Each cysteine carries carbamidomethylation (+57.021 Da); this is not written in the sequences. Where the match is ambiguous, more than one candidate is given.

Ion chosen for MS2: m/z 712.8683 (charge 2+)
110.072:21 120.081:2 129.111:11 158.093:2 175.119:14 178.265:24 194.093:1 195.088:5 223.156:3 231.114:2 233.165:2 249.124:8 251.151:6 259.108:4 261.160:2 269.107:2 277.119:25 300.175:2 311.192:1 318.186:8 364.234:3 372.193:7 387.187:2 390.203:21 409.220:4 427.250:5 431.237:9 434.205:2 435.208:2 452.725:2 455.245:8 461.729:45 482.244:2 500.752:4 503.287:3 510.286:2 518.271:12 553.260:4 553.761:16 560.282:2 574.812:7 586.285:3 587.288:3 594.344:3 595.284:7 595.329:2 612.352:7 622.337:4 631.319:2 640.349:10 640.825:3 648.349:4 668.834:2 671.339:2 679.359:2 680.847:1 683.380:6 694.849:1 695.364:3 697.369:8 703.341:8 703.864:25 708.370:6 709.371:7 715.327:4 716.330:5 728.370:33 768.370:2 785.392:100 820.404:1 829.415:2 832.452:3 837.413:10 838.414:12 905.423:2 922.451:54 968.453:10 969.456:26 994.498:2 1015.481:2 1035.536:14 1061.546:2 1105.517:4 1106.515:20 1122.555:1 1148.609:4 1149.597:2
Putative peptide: EFLLHGPAEGAGAR
Match probability: 0.99
Molecular formula: C63H97N19O19
Calculated mass: 1423.7208 Da
Error: +0.9 ppm
Matched intensity: 65%
Bonds covered: 11 of 13
Taxon: Rhizobium etli
Measured neutral mass: 1423.722 Da
Ion assignments:
* 110.072 = imm H
* 120.081 = imm F
* 158.093 = y1-NH3+
* 175.119 = y1+
* 195.088 = int. HG
* 223.156 = int. LH-CO
* 233.165 = int. FL-CO
* 249.124 = a2+
* 251.151 = int. LH
* 259.108 = b2-H2O+
* 261.160 = int. FL
* 277.119 = b2+
* 364.234 = int. LLH
* 372.193 = b3-H2O+
* 390.203 = b3+
* 431.237 = y5+
* 452.725 = y10-H2O++
* 461.729 = y10++
* 503.287 = b4+
* 518.271 = y11++
* 560.282 = y6+
* 574.812 = y12++
* 612.352 = a5+
* 622.337 = b5-H2O+
* 631.319 = y7+
* 640.349 = b5+
* 648.349 = y13++
* 679.359 = b6-H2O+
* 697.369 = b6+
* 703.864 = p-H2O++
* 728.370 = y8+
* 768.370 = y9-NH3+
* 785.392 = y9+
* 905.423 = y10-NH3+
* 922.451 = y10+
* 994.498 = b9+
* 1035.536 = y11+
* 1122.555 = b11+
* 1148.609 = y12+

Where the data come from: In terms of species, the sample is from Rhizobium etli CFN 42. The sample was digested using trypsin. Instrument: LTQ; fragmentation: HCD.